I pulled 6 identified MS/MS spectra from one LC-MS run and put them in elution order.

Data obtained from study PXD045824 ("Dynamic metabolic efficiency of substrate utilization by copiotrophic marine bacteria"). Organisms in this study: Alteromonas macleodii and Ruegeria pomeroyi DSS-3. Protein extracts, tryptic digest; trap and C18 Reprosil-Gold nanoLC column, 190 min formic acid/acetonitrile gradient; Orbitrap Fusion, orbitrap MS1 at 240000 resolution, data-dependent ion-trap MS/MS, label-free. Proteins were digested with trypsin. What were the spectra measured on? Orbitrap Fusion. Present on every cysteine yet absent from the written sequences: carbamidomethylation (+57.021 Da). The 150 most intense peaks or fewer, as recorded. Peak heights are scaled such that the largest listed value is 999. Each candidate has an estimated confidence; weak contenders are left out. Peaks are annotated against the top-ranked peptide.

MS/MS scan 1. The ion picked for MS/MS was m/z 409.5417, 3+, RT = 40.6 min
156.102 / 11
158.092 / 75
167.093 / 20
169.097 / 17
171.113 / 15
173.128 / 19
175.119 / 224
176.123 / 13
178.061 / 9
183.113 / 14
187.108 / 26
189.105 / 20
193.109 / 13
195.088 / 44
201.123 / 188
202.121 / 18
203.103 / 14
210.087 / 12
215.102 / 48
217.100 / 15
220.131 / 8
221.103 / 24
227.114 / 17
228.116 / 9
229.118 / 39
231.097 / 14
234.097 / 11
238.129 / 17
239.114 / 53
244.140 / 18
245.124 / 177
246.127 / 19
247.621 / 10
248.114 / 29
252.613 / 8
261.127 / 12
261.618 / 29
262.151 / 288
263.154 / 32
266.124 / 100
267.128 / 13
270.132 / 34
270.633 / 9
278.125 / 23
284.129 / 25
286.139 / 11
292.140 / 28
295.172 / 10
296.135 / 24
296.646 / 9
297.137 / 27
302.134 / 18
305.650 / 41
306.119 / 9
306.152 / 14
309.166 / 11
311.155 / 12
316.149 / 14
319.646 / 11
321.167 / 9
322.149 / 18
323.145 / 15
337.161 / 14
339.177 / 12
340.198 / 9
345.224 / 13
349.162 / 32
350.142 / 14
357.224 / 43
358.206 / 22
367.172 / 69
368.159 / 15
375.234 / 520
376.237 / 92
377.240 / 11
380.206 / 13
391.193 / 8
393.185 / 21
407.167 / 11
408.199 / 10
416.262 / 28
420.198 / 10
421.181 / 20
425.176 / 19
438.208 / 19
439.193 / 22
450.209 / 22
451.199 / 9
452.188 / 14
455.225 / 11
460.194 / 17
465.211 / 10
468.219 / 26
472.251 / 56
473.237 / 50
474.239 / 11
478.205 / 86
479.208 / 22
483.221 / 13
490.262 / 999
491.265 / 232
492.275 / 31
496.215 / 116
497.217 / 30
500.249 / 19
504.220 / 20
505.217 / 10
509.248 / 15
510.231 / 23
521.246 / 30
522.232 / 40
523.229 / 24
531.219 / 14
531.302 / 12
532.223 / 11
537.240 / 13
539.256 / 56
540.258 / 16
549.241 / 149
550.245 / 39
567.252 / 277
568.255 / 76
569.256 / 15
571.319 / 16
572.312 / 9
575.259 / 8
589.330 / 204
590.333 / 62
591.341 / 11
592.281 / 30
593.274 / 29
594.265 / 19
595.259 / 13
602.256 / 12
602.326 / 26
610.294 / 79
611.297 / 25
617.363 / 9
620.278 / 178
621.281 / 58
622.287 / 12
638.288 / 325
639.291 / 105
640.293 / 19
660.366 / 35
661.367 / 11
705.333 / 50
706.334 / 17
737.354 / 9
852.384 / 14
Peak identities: 175.119 [y1 +R] | 262.151 [y2 +S] | 375.234 [y3 +I] | 490.262 [y4 +D] | 589.330 [y5 +V] | 295.172 [y5^2+] | 660.366 [y6 +A] | 321.167 [y9^3+ +TEA] | 266.124 [b3 +AGH] | 367.172 [b4 +T] | 496.215 [b5 +E] | 567.252 [b6 +A] | 284.129 [b6^2+] | 638.288 [b7 +A] | 319.646 [b7^2+] | 737.354 [b8 +V] | 852.384 [b9 +D] | 158.092 [y1-NH3] | 244.140 [y2-H2O] | 245.124 [y2-NH3] | 357.224 [y3-H2O] | 358.206 [y3-NH3] | 472.251 [y4-H2O] | 473.237 [y4-NH3] | 571.319 [y5-H2O] | 248.114 [b3-H2O] | 349.162 [b4-H2O] | 478.205 [b5-H2O] | 549.241 [b6-H2O] | 620.278 [b7-H2O] | 238.129 [a3] | 339.177 [a4] | 468.219 [a5] | 539.256 [a6] | 610.294 [a7] | 167.093 [internal-GH-CO] | 171.113 [internal-AV] | 173.128 [internal-IS-CO] | 183.113 [internal-IS-H2O] | 187.108 [internal-VD-CO] | 195.088 [internal-GH] | 201.123 [internal-IS] | 203.103 [internal-TE-CO] | 215.102 [internal-VD] | 221.103 [internal-HT-H2O] | 229.118 [internal-DI] | 231.097 [internal-TE] | 239.114 [internal-HT] | 278.125 [internal-GHT-H2O] | 286.139 [internal-AVD] | 296.135 [internal-GHT] | 302.134 [internal-TEA] | 316.149 [internal-DIS] | 425.176 [internal-GHTE] | 439.193 [internal-HTEA] | 176.123 [y1 isotope] | 246.127 [y2-NH3 isotope] | 263.154 [y2 isotope] | 267.128 [b3 isotope] | 376.237 [y3 isotope] | 377.240 [y3 2nd isotope] | 474.239 [y4-NH3 isotope] | 479.208 [b5-H2O isotope] | 491.265 [y4 isotope] | 497.217 [b5 isotope] | 540.258 [a6 isotope] | 550.245 [b6-H2O isotope] | 568.255 [b6 isotope] | 569.256 [b6 2nd isotope] | 590.333 [y5 isotope] | 591.341 [y5 2nd isotope] | 611.297 [a7 isotope] | 621.281 [b7-H2O isotope] | 622.287 [b7-H2O 2nd isotope] | 639.291 [b7 isotope] | 640.293 [b7 2nd isotope] | 661.367 [y6 isotope]
Candidates:
1. AGHTEAAVDISR (secure)
Modifications: none; Mass error: -1.5 ppm; Share of listed intensity explained: 83%; Neutral mass: 1225.603 Da

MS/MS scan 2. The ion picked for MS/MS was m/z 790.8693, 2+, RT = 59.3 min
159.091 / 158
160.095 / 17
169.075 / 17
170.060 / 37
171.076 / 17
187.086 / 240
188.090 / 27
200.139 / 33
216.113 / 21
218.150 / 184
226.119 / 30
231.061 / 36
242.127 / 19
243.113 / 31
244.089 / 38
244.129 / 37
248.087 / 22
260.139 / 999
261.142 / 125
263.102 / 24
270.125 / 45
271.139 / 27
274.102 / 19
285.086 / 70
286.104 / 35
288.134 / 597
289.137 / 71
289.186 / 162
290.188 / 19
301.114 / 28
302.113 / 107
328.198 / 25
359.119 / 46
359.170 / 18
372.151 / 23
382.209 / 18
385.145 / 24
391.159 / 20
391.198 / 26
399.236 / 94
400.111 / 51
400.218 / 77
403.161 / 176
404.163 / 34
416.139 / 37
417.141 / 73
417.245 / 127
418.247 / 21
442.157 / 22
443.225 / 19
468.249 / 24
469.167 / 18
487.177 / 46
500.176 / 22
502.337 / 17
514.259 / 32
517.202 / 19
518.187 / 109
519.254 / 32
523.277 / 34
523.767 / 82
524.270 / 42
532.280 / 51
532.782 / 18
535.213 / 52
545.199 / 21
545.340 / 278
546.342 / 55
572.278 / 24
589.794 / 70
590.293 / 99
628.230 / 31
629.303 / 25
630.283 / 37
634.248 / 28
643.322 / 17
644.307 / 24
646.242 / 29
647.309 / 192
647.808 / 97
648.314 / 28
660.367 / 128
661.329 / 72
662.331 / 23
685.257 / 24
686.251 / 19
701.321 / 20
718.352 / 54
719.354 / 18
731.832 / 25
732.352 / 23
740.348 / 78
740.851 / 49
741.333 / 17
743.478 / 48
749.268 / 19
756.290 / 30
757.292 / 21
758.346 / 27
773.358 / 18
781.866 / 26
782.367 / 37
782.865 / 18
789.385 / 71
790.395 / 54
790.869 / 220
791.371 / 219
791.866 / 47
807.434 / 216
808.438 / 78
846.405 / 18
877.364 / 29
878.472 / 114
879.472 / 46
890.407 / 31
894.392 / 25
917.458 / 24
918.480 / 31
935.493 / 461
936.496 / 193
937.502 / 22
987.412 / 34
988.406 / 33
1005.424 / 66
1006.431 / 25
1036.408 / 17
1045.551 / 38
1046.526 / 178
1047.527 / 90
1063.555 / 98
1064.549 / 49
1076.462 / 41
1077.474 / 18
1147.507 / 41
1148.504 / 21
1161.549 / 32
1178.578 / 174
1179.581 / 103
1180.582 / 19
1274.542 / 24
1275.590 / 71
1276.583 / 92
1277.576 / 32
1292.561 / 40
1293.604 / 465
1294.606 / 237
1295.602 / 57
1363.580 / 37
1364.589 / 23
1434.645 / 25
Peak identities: 218.150 [y2 +AK] | 289.186 [y3 +A] | 417.245 [y4 +Q] | 545.340 [y5 +K] | 660.367 [y6 +D] | 807.434 [y7 +F] | 878.472 [y8 +A] | 935.493 [y9 +G] | 468.249 [y9^2+] | 1063.555 [y10 +Q] | 532.280 [y10^2+] | 1178.578 [y11 +D] | 589.794 [y11^2+] | 1293.604 [y12 +D] | 647.309 [y12^2+] | 740.348 [y13^2+ +W] | 288.134 [b2 +TW] | 403.161 [b3 +D] | 518.187 [b4 +D] | 646.242 [b5 +Q] | 1036.408 [b9] | 1292.561 [b11 +KQ] | 1363.580 [b12 +A] | 200.139 [y2-H2O] | 399.236 [y4-H2O] | 400.218 [y4-NH3] | 1045.551 [y10-H2O] | 1046.526 [y10-NH3] | 523.277 [y10-H2O^2+] | 523.767 [y10-NH3^2+] | 1161.549 [y11-NH3] | 1275.590 [y12-H2O] | 1276.583 [y12-NH3] | 731.832 [y13-NH3^2+] | 270.125 [b2-H2O] | 385.145 [b3-H2O] | 500.176 [b4-H2O] | 628.230 [b5-H2O] | 685.257 [b6-H2O] | 756.290 [b7-H2O] | 1274.542 [b11-H2O] | 260.139 [a2] | 781.866 [p-H2O^2+] | 790.869 [p^2+] | 231.061 [internal-DD] | 244.129 [internal-DK] | 263.102 [internal-FD] | 271.139 [internal-QAA] | 301.114 [internal-DQG] | 302.113 [internal-WD] | 328.198 [internal-KQA] | 359.119 [internal-DDQ] | 372.151 [internal-DQGA] | 391.159 [internal-GAFD] | 391.198 [internal-FDK] | 416.139 [internal-DDQG] | 417.141 [internal-WDD] | 443.225 [internal-DKQA] | 519.254 [internal-FDKQ] | 545.199 [internal-WDDQ] | 159.091 [immonium W] | 160.095 [immonium W isotope] | 261.142 [a2 isotope] | 289.137 [b2 isotope] | 290.188 [y3 isotope] | 404.163 [b3 isotope] | 418.247 [y4 isotope] | 524.270 [y10-NH3^2+ isotope] | 532.782 [y10^2+ isotope] | 546.342 [y5 isotope] | 590.293 [y11^2+ isotope] | 647.808 [y12^2+ isotope] | 648.314 [y12^2+ 2nd isotope] | 740.851 [y13^2+ isotope] | 757.292 [b7-H2O isotope] | 782.367 [p-H2O^2+ isotope] | 782.865 [p-H2O^2+ 2nd isotope] | 791.371 [p^2+ isotope] | 791.866 [p^2+ 2nd isotope] | 808.438 [y7 isotope] | 879.472 [y8 isotope] | 936.496 [y9 isotope] | 937.502 [y9 2nd isotope] | 1047.527 [y10-NH3 isotope] | 1179.581 [y11 isotope] | 1180.582 [y11 2nd isotope] | 1277.576 [y12-NH3 isotope] | 1294.606 [y12 isotope] | 1295.602 [y12 2nd isotope] | 1364.589 [b12 isotope]
Candidates:
1. TWDDQGAFDKQAAK (secure)
Modifications: none; Mass error: -1.7 ppm; Share of listed intensity explained: 81%; Neutral mass: 1579.724 Da

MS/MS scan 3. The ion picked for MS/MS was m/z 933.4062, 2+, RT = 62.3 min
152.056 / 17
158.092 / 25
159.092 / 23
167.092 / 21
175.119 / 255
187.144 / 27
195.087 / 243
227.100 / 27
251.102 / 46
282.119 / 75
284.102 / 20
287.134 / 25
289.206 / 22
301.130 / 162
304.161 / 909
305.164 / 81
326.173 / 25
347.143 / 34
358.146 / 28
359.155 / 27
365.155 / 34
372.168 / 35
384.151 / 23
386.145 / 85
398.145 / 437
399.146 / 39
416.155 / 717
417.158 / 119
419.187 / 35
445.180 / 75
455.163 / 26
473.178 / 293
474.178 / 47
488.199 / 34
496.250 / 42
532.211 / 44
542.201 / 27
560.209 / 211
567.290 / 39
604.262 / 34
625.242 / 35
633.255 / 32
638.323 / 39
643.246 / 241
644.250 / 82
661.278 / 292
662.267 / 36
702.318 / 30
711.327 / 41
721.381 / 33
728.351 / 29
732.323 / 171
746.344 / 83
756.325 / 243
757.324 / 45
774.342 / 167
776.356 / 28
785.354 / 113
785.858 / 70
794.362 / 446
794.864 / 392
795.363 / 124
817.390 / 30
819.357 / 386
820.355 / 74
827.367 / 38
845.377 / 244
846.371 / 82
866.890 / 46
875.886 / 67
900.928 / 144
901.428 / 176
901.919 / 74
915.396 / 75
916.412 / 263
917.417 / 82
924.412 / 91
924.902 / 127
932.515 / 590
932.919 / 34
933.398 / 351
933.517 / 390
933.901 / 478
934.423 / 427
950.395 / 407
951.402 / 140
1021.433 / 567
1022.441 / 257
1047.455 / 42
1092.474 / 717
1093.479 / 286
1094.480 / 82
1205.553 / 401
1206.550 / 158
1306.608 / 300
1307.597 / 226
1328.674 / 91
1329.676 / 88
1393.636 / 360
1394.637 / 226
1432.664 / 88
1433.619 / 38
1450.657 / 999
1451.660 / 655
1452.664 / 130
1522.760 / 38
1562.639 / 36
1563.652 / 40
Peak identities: 175.119 [y1 +R] | 304.161 [y2 +E] | 419.187 [y3 +D] | 604.262 [y5 +GQ] | 732.323 [y7 +AG] | 819.357 [y8 +S] | 950.395 [y9 +M] | 1021.433 [y10 +A] | 1092.474 [y11 +A] | 1205.553 [y12 +L] | 1306.608 [y13 +T] | 1393.636 [y14 +S] | 1450.657 [y15 +G] | 794.362 [y16^2+ +H] | 875.886 [y17^2+ +Y] | 416.155 [b3 +DYH] | 473.178 [b4 +G] | 560.209 [b5 +S] | 774.342 [b7 +TL] | 845.377 [b8 +A] | 916.412 [b9 +A] | 1047.455 [b10 +M] | 1562.639 [b16] | 158.092 [y1-NH3] | 287.134 [y2-NH3] | 1433.619 [y15-NH3] | 785.354 [y16-H2O^2+] | 866.890 [y17-H2O^2+] | 398.145 [b3-H2O] | 455.163 [b4-H2O] | 542.201 [b5-H2O] | 643.246 [b6-H2O] | 756.325 [b7-H2O] | 827.367 [b8-H2O] | 251.102 [a2] | 445.180 [a4] | 532.211 [a5] | 746.344 [a7] | 924.902 [p-NH3^2+] | 167.092 [internal-HG-CO] | 195.087 [internal-HG] | 282.119 [internal-HGS] | 301.130 [internal-YH] | 305.164 [y2 isotope] | 399.146 [b3-H2O isotope] | 417.158 [b3 isotope] | 474.178 [b4 isotope] | 644.250 [b6-H2O isotope] | 757.324 [b7-H2O isotope] | 785.858 [y16-H2O^2+ isotope] | 794.864 [y16^2+ isotope] | 795.363 [y16^2+ 2nd isotope] | 820.355 [y8 isotope] | 917.417 [b9 isotope] | 951.402 [y9 isotope] | 1022.441 [y10 isotope] | 1093.479 [y11 isotope] | 1094.480 [y11 2nd isotope] | 1206.550 [y12 isotope] | 1394.637 [y14 isotope] | 1451.660 [y15 isotope] | 1452.664 [y15 2nd isotope] | 1563.652 [b16 isotope]
Candidates:
1. DYHGSTLAAMSAGGQDER (secure)
Modifications: none; Mass error: -1.7 ppm; Share of listed intensity explained: 74%; Neutral mass: 1864.798 Da

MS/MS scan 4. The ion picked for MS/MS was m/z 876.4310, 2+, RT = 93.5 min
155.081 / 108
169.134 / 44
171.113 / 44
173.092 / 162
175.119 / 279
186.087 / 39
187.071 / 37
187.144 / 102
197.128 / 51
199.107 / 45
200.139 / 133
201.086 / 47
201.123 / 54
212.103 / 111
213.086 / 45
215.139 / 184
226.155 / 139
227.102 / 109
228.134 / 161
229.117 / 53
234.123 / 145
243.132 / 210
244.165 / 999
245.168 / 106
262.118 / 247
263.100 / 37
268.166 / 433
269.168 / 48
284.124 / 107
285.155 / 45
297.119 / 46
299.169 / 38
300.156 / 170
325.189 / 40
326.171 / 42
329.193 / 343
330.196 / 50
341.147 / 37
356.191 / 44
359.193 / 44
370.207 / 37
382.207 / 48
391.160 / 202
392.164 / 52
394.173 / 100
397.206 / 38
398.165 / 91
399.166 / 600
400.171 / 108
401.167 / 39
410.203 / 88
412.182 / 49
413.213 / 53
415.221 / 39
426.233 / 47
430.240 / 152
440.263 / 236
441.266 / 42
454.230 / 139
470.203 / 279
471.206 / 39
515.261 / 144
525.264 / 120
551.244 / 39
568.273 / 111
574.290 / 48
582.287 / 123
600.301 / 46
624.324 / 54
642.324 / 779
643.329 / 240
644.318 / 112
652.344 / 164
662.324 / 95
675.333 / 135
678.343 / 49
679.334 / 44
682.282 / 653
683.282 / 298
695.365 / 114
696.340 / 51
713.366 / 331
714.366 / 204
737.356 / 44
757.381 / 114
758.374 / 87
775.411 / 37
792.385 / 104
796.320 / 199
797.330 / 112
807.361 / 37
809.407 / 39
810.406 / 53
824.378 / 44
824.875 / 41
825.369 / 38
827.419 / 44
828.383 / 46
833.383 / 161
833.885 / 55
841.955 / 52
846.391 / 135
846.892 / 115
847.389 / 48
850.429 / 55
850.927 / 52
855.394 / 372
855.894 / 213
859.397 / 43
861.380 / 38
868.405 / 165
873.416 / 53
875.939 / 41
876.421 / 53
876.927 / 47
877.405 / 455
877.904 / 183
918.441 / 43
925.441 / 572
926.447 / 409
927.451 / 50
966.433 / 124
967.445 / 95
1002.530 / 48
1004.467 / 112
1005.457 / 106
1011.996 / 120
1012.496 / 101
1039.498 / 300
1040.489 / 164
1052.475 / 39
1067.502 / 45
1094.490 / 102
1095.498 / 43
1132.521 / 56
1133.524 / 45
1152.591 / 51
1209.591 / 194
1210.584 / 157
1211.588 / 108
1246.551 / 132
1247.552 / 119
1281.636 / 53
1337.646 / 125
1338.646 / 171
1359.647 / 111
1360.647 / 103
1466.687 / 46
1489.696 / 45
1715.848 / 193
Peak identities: 244.165 [y2 +PK] | 359.193 [y3 +D] | 642.324 [y5 +PW] | 713.366 [y6 +A] | 828.383 [y7 +D] | 925.441 [y8 +P] | 1209.591 [y11 +GLN] | 1337.646 [y13 +GA] | 1466.687 [y14 +E] | 173.092 [b2 +AT] | 415.221 [b4 +LE] | 600.301 [b7 +GAG] | 827.419 [b9 +LN] | 1039.498 [b11 +PD] | 226.155 [y2-H2O] | 696.340 [y6-NH3] | 568.273 [y10-NH3^2+] | 155.081 [b2-H2O] | 268.166 [b3-H2O] | 397.206 [b4-H2O] | 454.230 [b5-H2O] | 525.264 [b6-H2O] | 582.287 [b7-H2O] | 695.365 [b8-H2O] | 809.407 [b9-H2O] | 810.406 [b9-NH3] | 186.087 [internal-GAG] | 284.124 [internal-PDA] | 285.155 [internal-GLN] | 299.169 [internal-GAGL] | 300.156 [internal-LEG] | 325.189 [internal-LNP] | 356.191 [internal-AGLN] | 382.207 [internal-GLNP] | 398.165 [internal-NPDA] | 399.166 [internal-PWD] | 470.203 [internal-DAPW] | 682.282 [internal-PDAPWD] | 245.168 [y2 isotope] | 269.168 [b3-H2O isotope] | 400.171 [internal-PWD isotope] | 471.206 [internal-DAPW isotope] | 643.329 [y5 isotope] | 683.282 [internal-PDAPWD isotope] | 714.366 [y6 isotope] | 926.447 [y8 isotope] | 927.451 [y8 2nd isotope] | 1210.584 [y11 isotope] | 1211.588 [y11 2nd isotope] | 1338.646 [y13 isotope]
Candidates:
1. ATLEGAGLNPDAPWDPK (secure)
Modifications: none; Mass error: -2.9 ppm; Share of listed intensity explained: 48%; Neutral mass: 1750.847 Da
Another precursor seems to contribute: NFELNQMDIEGEPGR [z=2] - 175.119 [y1] | 262.118 [b2] | 329.193 [y3] | 391.160 [b3] | 515.261 [y5] | 757.381 [y7]

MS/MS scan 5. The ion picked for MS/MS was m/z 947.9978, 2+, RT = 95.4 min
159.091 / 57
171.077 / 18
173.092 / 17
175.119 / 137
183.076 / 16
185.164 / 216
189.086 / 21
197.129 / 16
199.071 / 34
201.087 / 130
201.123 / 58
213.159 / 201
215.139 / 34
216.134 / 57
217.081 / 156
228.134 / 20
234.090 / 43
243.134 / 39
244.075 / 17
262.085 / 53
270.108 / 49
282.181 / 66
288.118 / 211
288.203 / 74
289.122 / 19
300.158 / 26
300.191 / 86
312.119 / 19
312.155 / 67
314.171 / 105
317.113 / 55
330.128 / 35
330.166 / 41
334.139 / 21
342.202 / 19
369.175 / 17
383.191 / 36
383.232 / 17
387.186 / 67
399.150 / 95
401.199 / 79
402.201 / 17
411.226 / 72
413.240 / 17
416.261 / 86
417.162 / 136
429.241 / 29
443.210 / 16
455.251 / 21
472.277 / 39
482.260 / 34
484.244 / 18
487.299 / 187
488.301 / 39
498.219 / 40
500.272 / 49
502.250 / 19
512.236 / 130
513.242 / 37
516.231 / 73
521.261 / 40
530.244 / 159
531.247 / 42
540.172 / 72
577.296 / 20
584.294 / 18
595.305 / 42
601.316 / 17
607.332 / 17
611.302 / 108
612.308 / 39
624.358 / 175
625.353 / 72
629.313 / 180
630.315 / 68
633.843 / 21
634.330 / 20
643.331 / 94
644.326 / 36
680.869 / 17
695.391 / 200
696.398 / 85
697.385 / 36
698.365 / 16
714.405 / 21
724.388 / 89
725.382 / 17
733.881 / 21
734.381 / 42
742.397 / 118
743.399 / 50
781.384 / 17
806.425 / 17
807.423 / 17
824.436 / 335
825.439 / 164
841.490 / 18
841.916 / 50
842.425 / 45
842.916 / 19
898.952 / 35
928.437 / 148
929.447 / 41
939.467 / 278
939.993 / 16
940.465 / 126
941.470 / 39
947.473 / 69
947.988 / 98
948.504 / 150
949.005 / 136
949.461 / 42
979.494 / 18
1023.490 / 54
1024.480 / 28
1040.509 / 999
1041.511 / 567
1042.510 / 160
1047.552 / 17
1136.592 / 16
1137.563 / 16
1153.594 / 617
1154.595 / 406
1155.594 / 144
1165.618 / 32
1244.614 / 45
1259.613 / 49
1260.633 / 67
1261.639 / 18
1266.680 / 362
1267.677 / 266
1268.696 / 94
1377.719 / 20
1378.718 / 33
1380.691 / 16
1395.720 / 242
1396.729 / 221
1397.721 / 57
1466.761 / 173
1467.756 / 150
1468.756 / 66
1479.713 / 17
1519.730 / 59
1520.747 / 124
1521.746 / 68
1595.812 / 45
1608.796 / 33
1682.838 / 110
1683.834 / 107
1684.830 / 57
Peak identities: 175.119 [y1 +R] | 288.203 [y2 +L] | 416.261 [y3 +Q] | 487.299 [y4 +A] | 624.358 [y5 +H] | 695.391 [y6 +A] | 824.436 [y7 +E] | 939.467 [y8 +D] | 1040.509 [y9 +T] | 1153.594 [y10 +I] | 577.296 [y10^2+] | 1266.680 [y11 +L] | 633.843 [y11^2+] | 1395.720 [y12 +E] | 698.365 [y12^2+] | 1466.761 [y13 +A] | 733.881 [y13^2+] | 1595.812 [y14 +E] | 1682.838 [y15 +S] | 841.916 [y15^2+] | 213.159 [b2 +VL] | 300.191 [b3 +S] | 500.272 [b5 +EA] | 629.313 [b6 +E] | 742.397 [b7 +L] | 607.332 [y5-NH3] | 806.425 [y7-H2O] | 1023.490 [y9-NH3] | 1377.719 [y12-H2O] | 282.181 [b3-H2O] | 411.226 [b4-H2O] | 482.260 [b5-H2O] | 611.302 [b6-H2O] | 724.388 [b7-H2O] | 185.164 [a2] | 472.277 [a5] | 601.316 [a6] | 714.405 [a7] | 173.092 [internal-EA-CO] | 183.076 [internal-EA-H2O] | 189.086 [internal-SE-CO] | 197.129 [internal-IT-H2O] | 199.071 [internal-SE-H2O] | 201.087 [internal-EA] | 201.123 [internal-LS] | 215.139 [internal-IT] | 217.081 [internal-SE] | 243.134 [internal-EL] | 270.108 [internal-SEA-H2O] | 288.118 [internal-SEA] | 312.119 [internal-EAE-H2O] | 312.155 [internal-LSE-H2O] | 314.171 [internal-AEL] | 330.128 [internal-EAE] | 330.166 [internal-LSE] | 401.199 [internal-LSEA] | 417.162 [internal-SEAE] | 443.210 [internal-EAEL] | 289.122 [internal-SEA isotope] | 402.201 [internal-LSEA isotope] | 488.301 [y4 isotope] | 612.308 [b6-H2O isotope] | 630.315 [b6 isotope] | 696.398 [y6 isotope] | 743.399 [b7 isotope] | 807.423 [y7-H2O isotope] | 825.439 [y7 isotope] | 940.465 [y8 isotope] | 941.470 [y8 2nd isotope] | 1041.511 [y9 isotope] | 1042.510 [y9 2nd isotope] | 1154.595 [y10 isotope] | 1155.594 [y10 2nd isotope] | 1267.677 [y11 isotope] | 1378.718 [y12-H2O isotope] | 1396.729 [y12 isotope] | 1397.721 [y12 2nd isotope] | 1467.756 [y13 isotope] | 1468.756 [y13 2nd isotope] | 1683.834 [y15 isotope] | 1684.830 [y15 2nd isotope]
Candidates:
1. VLSEAELITDEAHAQLR (secure)
Modifications: none; Mass error: +0.8 ppm; Share of listed intensity explained: 75%; Neutral mass: 1893.981 Da

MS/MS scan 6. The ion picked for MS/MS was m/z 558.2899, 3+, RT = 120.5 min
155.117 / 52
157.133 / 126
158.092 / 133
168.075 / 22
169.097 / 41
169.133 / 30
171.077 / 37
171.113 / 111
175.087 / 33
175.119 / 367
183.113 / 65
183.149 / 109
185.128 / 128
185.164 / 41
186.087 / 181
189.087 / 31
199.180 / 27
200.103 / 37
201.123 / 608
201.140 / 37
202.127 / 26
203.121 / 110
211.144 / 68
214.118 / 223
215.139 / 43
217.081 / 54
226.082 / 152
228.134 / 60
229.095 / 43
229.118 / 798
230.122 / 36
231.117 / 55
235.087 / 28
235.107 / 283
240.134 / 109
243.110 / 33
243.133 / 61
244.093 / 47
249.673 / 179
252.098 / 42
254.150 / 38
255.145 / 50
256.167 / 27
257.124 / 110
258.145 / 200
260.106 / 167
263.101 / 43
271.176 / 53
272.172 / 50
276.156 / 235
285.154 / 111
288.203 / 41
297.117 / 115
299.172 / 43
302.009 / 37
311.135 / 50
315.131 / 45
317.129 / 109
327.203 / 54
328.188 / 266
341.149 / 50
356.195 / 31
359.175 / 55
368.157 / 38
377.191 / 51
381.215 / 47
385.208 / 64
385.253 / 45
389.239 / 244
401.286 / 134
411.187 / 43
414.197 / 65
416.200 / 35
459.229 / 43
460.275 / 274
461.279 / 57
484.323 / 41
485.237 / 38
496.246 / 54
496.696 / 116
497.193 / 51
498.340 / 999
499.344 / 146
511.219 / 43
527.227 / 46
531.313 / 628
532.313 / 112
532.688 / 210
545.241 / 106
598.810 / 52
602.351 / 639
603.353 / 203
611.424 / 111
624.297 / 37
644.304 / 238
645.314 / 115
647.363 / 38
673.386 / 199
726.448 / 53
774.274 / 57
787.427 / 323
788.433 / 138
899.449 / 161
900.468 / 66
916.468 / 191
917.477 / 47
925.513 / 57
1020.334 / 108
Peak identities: 276.156 [y2 +EK] | 389.239 [y3 +L] | 460.275 [y4 +A] | 531.313 [y5 +A] | 602.351 [y6 +A] | 673.386 [y7 +A] | 787.427 [y8 +N] | 916.468 [y9 +E] | 229.118 [b2 +VE] | 328.188 [b3 +V] | 459.229 [b4 +M] | 644.304 [b6 +QG] | 258.145 [y2-H2O] | 385.208 [y8-H2O^2+] | 899.449 [y9-NH3] | 598.810 [y12-H2O^2+] | 201.123 [a2] | 157.133 [internal-AL-CO] | 158.092 [internal-QG-CO] | 171.113 [internal-GL] | 185.128 [internal-AL] | 186.087 [internal-QG] | 203.121 [internal-VM-CO] | 214.118 [internal-AAA] | 215.139 [internal-LE-CO] | 226.082 [internal-EN-H2O] | 231.117 [internal-VM] | 243.133 [internal-LE] | 244.093 [internal-EN] | 256.167 [internal-AAL] | 257.124 [internal-NAA] | 260.106 [internal-MQ] | 285.154 [internal-AAAA] | 297.117 [internal-ENA-H2O] | 299.172 [internal-QGL] | 315.131 [internal-ENA] | 317.129 [internal-MQG] | 327.203 [internal-AAAL] | 359.175 [internal-VMQ] | 414.197 [internal-GLEN] | 202.127 [a2 isotope] | 230.122 [b2 isotope] | 461.279 [y4 isotope] | 532.313 [y5 isotope] | 603.353 [y6 isotope] | 645.314 [b6 isotope] | 788.433 [y8 isotope] | 917.477 [y9 isotope]
Candidates:
1. VEVMQGLENAAAALEK (secure)
Modifications: none; Mass error: -1.4 ppm; Share of listed intensity explained: 62%; Neutral mass: 1671.848 Da